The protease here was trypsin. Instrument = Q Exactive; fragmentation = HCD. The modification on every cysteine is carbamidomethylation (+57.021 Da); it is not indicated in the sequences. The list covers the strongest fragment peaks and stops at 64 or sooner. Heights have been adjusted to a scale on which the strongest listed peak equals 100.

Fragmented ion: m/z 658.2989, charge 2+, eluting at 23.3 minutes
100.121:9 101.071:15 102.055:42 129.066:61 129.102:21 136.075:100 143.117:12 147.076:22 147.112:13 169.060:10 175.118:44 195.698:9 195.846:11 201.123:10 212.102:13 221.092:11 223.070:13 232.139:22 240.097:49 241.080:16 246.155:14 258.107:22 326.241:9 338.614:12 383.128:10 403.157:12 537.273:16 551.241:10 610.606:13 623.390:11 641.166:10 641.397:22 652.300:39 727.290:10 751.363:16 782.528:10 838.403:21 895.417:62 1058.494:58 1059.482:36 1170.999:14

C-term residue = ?
R (arginine).

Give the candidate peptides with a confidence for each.
EQYGSVDQYAR [99%]

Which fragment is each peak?
175.118: y1
246.155: y2
537.273: y4
652.300: y5
751.363: y6
838.403: y7
895.417: y8
1058.494: y9
258.107: b2
240.097: b2-18
241.080: b2-17
403.157: b3-18
102.055: a1
221.092: internal-YG
101.071: immonium Q
136.075: immonium Y